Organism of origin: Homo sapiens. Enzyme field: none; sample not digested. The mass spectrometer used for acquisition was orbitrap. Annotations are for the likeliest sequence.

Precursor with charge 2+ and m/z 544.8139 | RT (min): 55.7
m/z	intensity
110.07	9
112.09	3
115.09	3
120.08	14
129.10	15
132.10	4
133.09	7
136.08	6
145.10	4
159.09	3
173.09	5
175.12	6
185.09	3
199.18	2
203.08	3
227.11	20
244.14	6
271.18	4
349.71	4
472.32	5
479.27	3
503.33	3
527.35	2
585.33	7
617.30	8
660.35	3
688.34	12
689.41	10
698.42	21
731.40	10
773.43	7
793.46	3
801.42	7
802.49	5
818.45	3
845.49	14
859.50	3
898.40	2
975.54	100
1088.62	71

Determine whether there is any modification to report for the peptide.
No.

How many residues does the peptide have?
9 residues.

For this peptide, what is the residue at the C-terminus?
Leucine or isoleucine (L/I).

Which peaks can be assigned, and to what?
ion	m/z
y(1) +L	132.10
y(4) +ALR	472.32
y(6) +PE	698.42
y(6)++	349.71
y(7) +F	845.49
b(2) +SR	244.14
b(5) +FPE	617.30
b(6) +A	688.34
b(7) +L	801.42
b(8)++ +R	479.27
y(2)-NH3	271.18
b(2)-NH3	227.11
a(6)	660.35
a(7)	773.43
prec	1088.62
R-NH3 immonium	112.09
F immonium	120.08

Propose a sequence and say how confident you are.
1) SRFPEALRL, 0.99

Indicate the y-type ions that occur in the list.
y1, y4, y6 and y7.